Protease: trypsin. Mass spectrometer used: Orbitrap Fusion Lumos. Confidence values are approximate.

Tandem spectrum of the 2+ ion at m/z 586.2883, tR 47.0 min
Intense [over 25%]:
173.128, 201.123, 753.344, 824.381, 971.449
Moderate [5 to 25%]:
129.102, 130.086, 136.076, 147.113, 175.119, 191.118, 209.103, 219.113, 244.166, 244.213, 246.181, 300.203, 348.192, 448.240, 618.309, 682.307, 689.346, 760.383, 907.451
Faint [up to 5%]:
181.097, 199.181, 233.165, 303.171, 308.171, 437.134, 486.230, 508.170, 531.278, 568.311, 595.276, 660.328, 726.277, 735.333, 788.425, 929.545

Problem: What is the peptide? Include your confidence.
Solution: SLFAASM[Oxidation]SDVK
Est. probability: 0.99

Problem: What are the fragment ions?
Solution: y_1-H2O (129.102); y_1-NH3 (130.086); y_1 (147.113); a_2 (173.128); internal FA-CO (191.118); b_2 (201.123); internal FA (219.113); y_2 (246.181); b_3 (348.192); internal SM[Oxidation]SD (437.134); y_4 (448.240); y_9^2+ (486.230); y_5-CH4SO (531.278); y_5 (595.276); y_6-CH4SO (618.309); y_6 (682.307); y_7-CH4SO (689.346); y_7-H2O (735.333); y_7 (753.344); y_8-CH4SO (760.383); y_8 (824.381); y_9-CH4SO (907.451); y_9 (971.449)